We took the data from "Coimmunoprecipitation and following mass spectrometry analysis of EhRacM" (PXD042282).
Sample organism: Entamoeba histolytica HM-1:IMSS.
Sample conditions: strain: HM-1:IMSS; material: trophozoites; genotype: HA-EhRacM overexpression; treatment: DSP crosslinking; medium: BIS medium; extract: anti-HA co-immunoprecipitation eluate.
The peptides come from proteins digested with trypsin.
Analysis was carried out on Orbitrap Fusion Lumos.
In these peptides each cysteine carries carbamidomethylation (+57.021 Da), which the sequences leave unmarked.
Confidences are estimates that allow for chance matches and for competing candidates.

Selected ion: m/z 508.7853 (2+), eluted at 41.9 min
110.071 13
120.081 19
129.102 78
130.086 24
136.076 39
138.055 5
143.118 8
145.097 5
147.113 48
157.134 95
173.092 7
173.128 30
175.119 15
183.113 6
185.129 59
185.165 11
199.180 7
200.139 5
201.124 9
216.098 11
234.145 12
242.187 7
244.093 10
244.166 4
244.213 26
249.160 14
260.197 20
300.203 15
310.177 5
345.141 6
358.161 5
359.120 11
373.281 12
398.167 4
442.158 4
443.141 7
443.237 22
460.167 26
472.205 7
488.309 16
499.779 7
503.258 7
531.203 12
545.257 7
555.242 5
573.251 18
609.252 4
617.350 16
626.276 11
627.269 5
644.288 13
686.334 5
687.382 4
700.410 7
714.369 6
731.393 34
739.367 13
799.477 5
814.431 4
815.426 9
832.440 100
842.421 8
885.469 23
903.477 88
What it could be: {"IATNEDIIK": "secure, 99%"}
Mods: none
Calculated monoisotopic mass: 1015.5550 Da
Explained intensity: 69%
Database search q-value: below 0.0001
Protein's organism: Entamoeba histolytica
Peak assignments:
| m/z | ion |
|---|---|
| 832.440 | y7 |
| 157.134 | a2 |
| 903.477 | y8 |
| 129.102 | y1-H2O |
| 185.129 | b2 |
| 147.113 | y1 |
| 731.393 | y6 |
| 460.167 | internal TNED |
| 130.086 | y1-NH3 |
| 885.469 | y8-H2O |
| 443.237 | y8-H2O++ |
| 260.197 | y2 |
| 488.309 | y4 |
| 617.350 | y5 |
| 644.288 | b6 |
| 739.367 | b7-H2O |
| 373.281 | y3 |
| 216.098 | internal TN |
| 626.276 | b6-H2O |
| 359.120 | internal NED |
| 244.093 | internal NE |
| 472.205 | internal NEDI |
| 242.187 | y2-H2O |
| 173.092 | internal AT |
| 499.779 | p-H2O++ |
| 345.141 | internal TNE |
| 714.369 | y6-NH3 |
| 145.097 | internal AT-CO |
| 358.161 | internal EDI |
| 814.431 | y7-H2O |